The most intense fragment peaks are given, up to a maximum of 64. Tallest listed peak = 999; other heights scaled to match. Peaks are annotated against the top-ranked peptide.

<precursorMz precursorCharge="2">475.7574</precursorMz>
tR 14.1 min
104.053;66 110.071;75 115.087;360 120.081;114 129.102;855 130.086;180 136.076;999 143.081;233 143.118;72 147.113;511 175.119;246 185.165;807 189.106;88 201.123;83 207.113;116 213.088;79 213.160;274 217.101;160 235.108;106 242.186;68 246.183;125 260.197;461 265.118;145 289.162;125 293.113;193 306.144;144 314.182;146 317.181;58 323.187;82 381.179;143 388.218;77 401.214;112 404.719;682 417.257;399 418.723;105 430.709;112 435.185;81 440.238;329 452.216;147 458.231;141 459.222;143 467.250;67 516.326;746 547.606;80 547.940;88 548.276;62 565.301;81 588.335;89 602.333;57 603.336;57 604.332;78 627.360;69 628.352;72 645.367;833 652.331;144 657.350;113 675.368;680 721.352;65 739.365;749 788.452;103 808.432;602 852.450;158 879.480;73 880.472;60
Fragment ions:
y(1) +R 175.119
y(2) +N 289.162
y(3) +K 417.257
y(4) +V 516.326
y(5) +E 645.367
y(5)++ 323.187
y(6) +Y 808.432
y(6)++ 404.719
y(7)++ +A 440.238
b(2) +AA 143.081
b(3) +Y 306.144
b(4) +E 435.185
y(5)-H2O 627.360
y(5)-H2O++ 314.182
a(2) 115.087
AY-CO internal 207.113
AY internal 235.108
YE-CO internal 265.118
YE internal 293.113
Y immonium 136.076
Assignment: AAYEVKNR
Probability: 99%
Elemental formula: C41H67N13O13; Theoretical neutral mass: 949.4981 Da; Share of listed intensity explained: 46%; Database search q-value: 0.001; Specificity: one end was not made by the enzyme; Order not shown by the fragments: none

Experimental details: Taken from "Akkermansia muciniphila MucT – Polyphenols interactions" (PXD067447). The sample analysed here came from Akkermansia muciniphila ATCC BAA-835. The proteins underwent trypsin digestion. The instrument in this experiment was Orbitrap Exploris 480; ions were fragmented by HCD.